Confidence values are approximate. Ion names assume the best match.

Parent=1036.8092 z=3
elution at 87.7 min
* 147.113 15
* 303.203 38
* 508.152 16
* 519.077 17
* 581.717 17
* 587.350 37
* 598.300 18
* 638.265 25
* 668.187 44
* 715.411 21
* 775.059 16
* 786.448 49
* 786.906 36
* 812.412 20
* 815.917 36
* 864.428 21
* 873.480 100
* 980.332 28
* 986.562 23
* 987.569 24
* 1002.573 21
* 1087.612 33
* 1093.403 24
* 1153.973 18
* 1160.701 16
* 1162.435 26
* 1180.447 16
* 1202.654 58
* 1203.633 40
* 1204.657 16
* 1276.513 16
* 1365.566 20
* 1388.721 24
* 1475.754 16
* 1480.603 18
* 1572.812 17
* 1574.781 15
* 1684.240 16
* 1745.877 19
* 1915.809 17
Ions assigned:
147.11: y(1)
303.20: y(3)
587.35: y(6)
715.41: y(7)
786.45: y(8)
873.48: y(9)
986.56: y(10)
1087.61: y(11)
1202.65: y(12)
1388.72: y(13)
1475.75: y(14)
1572.81: y(15)
786.91: y(15)++
508.15: b(4)
668.19: b(5)
980.33: b(9)
1093.40: b(10)
1180.45: b(11)
864.43: y(17)-NH3++
1162.44: b(11)-H2O
987.57: y(10) iso1
Peptide call: C(cam)AEM(ox)C(cam)PGSALSLADGPSWDTLSAQNGLGVK - 99%
Modified residues: carbamidomethylation on C1, oxidation on M4 and carbamidomethylation on C5
Monoisotopic mass: 3107.3998 Da
Bond coverage: 17 of 29
Taxon: Dehalococcoides mccartyi
Observed mass: 3107.406 Da
Order not shown by the fragments: C1-M4, P6-A9, L12-G15, N25-L27, G28-V29

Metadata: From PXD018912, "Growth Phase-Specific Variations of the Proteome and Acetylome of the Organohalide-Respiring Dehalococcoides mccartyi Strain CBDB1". Taxon: Dehalococcoides mccartyi CBDB1. Conditions of this sample: strain: CBDB1; material: cells; medium: carbonate-buffered synthetic medium with acetate, hydrogen and 1,2,3-trichlorobenzene. Proteolysis: trypsin.